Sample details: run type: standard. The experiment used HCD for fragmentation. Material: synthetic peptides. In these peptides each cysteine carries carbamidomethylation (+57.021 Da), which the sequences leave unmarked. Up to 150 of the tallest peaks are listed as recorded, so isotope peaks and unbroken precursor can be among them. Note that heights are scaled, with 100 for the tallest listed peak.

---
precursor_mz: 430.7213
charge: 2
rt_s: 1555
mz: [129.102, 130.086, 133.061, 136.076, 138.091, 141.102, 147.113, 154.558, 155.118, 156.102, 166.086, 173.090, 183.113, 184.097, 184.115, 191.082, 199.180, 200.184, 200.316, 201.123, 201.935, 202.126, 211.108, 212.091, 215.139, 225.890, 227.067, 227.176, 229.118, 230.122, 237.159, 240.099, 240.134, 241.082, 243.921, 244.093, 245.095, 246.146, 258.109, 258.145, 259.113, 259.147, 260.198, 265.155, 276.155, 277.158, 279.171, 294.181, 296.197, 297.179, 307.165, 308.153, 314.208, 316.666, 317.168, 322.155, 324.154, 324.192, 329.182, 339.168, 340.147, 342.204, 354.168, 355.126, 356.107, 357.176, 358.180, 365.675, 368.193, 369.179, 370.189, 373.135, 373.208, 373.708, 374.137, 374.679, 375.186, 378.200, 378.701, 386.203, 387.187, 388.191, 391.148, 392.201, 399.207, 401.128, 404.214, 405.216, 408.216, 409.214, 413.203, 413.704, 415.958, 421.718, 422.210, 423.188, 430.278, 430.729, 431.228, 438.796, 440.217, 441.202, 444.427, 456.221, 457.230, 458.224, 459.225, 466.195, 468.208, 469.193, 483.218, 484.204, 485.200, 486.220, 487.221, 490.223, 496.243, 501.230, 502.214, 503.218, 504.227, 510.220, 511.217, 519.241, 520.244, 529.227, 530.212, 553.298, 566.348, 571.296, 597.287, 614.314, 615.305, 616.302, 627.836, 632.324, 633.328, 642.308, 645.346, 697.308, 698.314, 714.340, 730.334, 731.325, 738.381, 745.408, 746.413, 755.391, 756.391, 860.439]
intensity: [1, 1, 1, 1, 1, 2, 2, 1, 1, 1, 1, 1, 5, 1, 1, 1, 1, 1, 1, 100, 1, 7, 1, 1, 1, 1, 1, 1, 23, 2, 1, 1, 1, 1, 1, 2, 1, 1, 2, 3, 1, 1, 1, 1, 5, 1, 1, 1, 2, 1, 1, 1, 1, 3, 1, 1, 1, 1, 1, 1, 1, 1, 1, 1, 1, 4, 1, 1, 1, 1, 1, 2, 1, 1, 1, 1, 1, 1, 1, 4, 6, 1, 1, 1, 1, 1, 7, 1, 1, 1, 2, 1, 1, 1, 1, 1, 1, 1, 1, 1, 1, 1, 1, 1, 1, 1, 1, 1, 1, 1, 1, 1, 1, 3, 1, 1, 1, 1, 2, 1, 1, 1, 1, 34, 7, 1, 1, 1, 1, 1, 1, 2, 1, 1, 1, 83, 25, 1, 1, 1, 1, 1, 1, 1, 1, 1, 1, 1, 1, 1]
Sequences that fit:
- DLLDQEK (99%)
PTMs: none; Chemical formula: C36H61N9O15; Precursor mass error: -0.8 ppm; Intensity explained: 90%
Peak annotations:
| m/z | ion |
|---|---|
| 129.10 | y1-H2O |
| 130.09 | y1-NH3 |
| 147.11 | y1 |
| 199.18 | internal LL-CO |
| 200.18 | internal LL-CO 13C |
| 201.12 | a2 |
| 202.13 | a2 13C |
| 211.11 | b2-H2O |
| 227.18 | internal LL |
| 229.12 | b2 |
| 230.12 | b2 13C |
| 240.10 | internal QE-H2O |
| 244.09 | internal DQ |
| 245.10 | internal DQ 13C |
| 258.11 | internal QE |
| 258.15 | y2-H2O |
| 259.11 | internal QE 13C |
| 259.15 | y2-H2O 13C |
| 276.16 | y2 |
| 277.16 | y2 13C |
| 308.15 | y5-NH3^2 |
| 314.21 | a3 |
| 316.67 | y5^2 |
| 317.17 | y5^2 13C |
| 324.19 | b3-H2O |
| 342.20 | b3 |
| 355.13 | internal DQE-H2O |
| 357.18 | internal LDQ |
| 358.18 | internal LDQ 13C |
| 373.14 | internal DQE |
| 373.21 | y6^2 |
| 373.71 | y6^2 13C |
| 374.14 | internal DQE 13C |
| 386.20 | y3-H2O |
| 387.19 | y3-NH3 |
| 388.19 | y3-NH3 13C |
| 404.21 | y3 |
| 405.22 | y3 13C |
| 421.72 | parent-H2O^2 |
| 422.21 | parent-NH3^2 |
| 457.23 | b4 |
| 486.22 | internal LDQE |
| 487.22 | internal LDQE 13C |
| 501.23 | y4-H2O |
| 502.21 | y4-NH3 |
| 503.22 | y4-NH3 13C |
| 519.24 | y4 |
| 520.24 | y4 13C |
| 614.31 | y5-H2O |
| 632.32 | y5 |
| 633.33 | y5 13C |
| 697.31 | b6-NH3 |
| 745.41 | y6 |
| 746.41 | y6 13C |
| 860.44 | parent |